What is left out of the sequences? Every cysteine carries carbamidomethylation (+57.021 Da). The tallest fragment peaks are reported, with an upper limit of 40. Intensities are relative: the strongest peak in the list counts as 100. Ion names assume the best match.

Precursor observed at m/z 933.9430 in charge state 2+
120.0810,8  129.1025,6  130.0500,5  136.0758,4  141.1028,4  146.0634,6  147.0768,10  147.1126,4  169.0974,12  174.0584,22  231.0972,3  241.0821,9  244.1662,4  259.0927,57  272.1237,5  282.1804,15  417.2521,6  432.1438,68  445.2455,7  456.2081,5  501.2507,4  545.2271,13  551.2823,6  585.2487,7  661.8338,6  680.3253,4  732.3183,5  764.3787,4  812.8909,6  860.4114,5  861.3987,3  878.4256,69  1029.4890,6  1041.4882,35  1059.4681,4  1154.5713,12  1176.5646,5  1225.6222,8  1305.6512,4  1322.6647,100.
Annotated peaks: 120.08 = imm(F), 129.10 = y1-H2O, 136.08 = imm(Y), 141.10 = int PA-CO, 146.06 = a1, 147.11 = y1, 169.10 = int PA, 174.06 = b1, 231.10 = int TE, 241.08 = int EE-H2O, 259.09 = int EE, 282.18 = int IPA, 432.14 = b3, 445.25 = int PALY, 456.21 = int PTEQ, 545.23 = b4, 551.28 = y4, 585.25 = int PTEQE, 661.83 = y11^2+, 680.33 = y5, 732.32 = int PTEQEF, 860.41 = y7-H2O, 861.40 = y7-NH3, 878.43 = y7, 1041.49 = y8, 1154.57 = y9, 1322.66 = y11
Plausible peptides:
1. [Acetyl]-MEEIPALYPTEQEFK (prob. 0.99)
Modified residues: acetylation on the N-terminus | Molecular formula: C85H127N17O28S | Theoretical neutral mass: 1865.8757 Da | Bonds covered: 9 of 14 | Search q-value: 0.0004 | Protein: Histone demethylase JHD2 (JHD2, P47156) | Residues: 1-15 | Measured neutral mass: 1865.871 Da

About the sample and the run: This one is from Saccharomyces cerevisiae. Experimental condition: material: affinity-purified protein complexes from cell lysate; medium: YPD rich medium; time: grown to OD600 1.0; extract: anti-FLAG or IgG bead affinity purification, on-bead trypsin digest. For digestion, trypsin was used. Instrument: Q Exactive HF, HCD.